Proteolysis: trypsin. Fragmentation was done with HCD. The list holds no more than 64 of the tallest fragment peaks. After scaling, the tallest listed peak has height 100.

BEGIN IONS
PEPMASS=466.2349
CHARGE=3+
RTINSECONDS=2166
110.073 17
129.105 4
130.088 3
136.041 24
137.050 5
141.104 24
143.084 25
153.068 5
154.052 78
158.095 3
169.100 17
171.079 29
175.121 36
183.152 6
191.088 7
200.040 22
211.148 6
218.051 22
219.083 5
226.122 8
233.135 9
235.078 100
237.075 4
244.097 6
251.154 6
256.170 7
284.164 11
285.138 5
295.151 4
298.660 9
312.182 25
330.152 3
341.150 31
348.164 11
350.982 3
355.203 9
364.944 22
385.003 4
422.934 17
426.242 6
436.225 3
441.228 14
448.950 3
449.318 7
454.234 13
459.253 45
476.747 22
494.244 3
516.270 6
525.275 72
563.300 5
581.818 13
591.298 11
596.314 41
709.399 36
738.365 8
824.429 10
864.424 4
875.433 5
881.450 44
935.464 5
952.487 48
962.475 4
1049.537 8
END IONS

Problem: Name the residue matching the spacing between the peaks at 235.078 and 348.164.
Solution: The spacing comes out at 113.086. That corresponds to leucine or isoleucine (L/I), residue mass 113.084.

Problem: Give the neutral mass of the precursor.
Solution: Evaluating 3 × (m/z − 1.00728) gives 1395.683 Da.

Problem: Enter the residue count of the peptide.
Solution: 12 residues in total.

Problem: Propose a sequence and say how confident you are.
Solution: SM(ox)LPAGDLHFHR
Confidence: secure, 99%
Other candidates: none close

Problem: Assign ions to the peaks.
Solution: 235.078 = b2, 525.275 = y9^2, 952.487 = y8, 459.253 = y3, 881.450 = y7, 596.314 = y4, 709.399 = y5, 175.121 = y1, 341.150 = int PAGD, 171.079 = b2-64, 312.182 = y2, 141.104 = int PA-28, 476.747 = y8^2, 110.073 = Imm-H, 169.100 = int PA, 441.228 = y7^2, 454.234 = int PAGDL, 581.818 = y10^2, 348.164 = b3, 591.298 = int PAGDLH, 284.164 = b3-64, 824.429 = y6, 298.660 = y4^2, 355.203 = y5^2, 226.122 = int PAG, 1049.537 = y9, 251.154 = int LH, 211.148 = int LP, 516.270 = y9-18^2, 244.097 = int AGD, 183.152 = int LP-28, 285.138 = int HF, 935.464 = y8-17, 864.424 = y7-17, 330.152 = b3-18, 158.095 = y1-17

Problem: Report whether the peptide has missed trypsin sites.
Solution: Zero missed sites.

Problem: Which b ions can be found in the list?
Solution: b2 and b3.

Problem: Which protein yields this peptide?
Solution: Sterile alpha motif domain-containing protein 7 (SAMD7, Q7Z3H4), residues 143 to 154.